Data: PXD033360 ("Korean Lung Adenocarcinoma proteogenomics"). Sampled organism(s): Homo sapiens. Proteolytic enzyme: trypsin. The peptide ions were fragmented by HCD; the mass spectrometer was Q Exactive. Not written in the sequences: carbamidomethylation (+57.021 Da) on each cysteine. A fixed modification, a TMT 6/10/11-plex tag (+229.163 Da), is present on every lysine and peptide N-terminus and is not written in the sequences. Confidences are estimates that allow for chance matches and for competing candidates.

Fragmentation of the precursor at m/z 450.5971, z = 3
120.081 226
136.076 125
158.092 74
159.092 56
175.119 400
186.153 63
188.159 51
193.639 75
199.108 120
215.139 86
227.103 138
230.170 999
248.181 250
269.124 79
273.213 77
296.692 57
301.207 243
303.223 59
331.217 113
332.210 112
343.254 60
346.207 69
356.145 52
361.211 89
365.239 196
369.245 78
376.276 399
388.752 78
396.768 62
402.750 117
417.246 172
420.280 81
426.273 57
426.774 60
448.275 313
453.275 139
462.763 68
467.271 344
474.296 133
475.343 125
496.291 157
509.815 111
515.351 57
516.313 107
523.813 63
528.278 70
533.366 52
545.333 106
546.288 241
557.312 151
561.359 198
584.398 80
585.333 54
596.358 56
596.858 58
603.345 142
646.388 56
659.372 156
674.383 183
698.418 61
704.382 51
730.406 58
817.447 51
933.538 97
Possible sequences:
  RFSALELER | firm
PTMs: only the fixed ones
Molecular formula: C57[13C]4H101N16[15N]O17
Calculated monoisotopic mass: 1348.7666 Da
Precursor mass error: +2.1 ppm
Share of listed intensity explained: 43%
Protein: Chondroitin sulfate glucuronyltransferase (CHPF2, Q9P2E5)
Residues: 320-328
Precursor neutral mass: 1348.769 Da
Order not fixed by the main ion series: none
Assigned peaks:
120.081 226 imm. F
136.076 125 n/a
158.092 74 y1-NH3
159.092 56 n/a
175.119 400 y1
186.153 63 n/a
188.159 51 n/a
193.639 75 b1²⁺
199.108 120 n/a
215.139 86 n/a
227.103 138 n/a
230.170 999 tag ion
248.181 250 n/a
269.124 79 n/a
273.213 77 n/a
296.692 57 n/a
301.207 243 n/a
303.223 59 n/a
331.217 113 n/a
332.210 112 n/a
343.254 60 n/a
346.207 69 b4²⁺
356.145 52 n/a
361.211 89 n/a
365.239 196 n/a
369.245 78 n/a
376.276 399 n/a
388.752 78 n/a
396.768 62 n/a
402.750 117 b5²⁺
417.246 172 y3
420.280 81 n/a
426.273 57 n/a
426.774 60 n/a
448.275 313 n/a
453.275 139 n/a
462.763 68 n/a
467.271 344 b6²⁺
474.296 133 n/a
475.343 125 n/a
496.291 157 n/a
509.815 111 n/a
515.351 57 n/a
516.313 107 b2-NH3
523.813 63 b7²⁺
528.278 70 y4-H2O
533.366 52 n/a
545.333 106 n/a
546.288 241 y4
557.312 151 n/a
561.359 198 n/a
584.398 80 n/a
585.333 54 n/a
596.358 56 n/a
596.858 58 n/a
603.345 142 b3-NH3
646.388 56 n/a
659.372 156 y5
674.383 183 b4-NH3
698.418 61 n/a
704.382 51 n/a
730.406 58 y6
817.447 51 y7
933.538 97 b6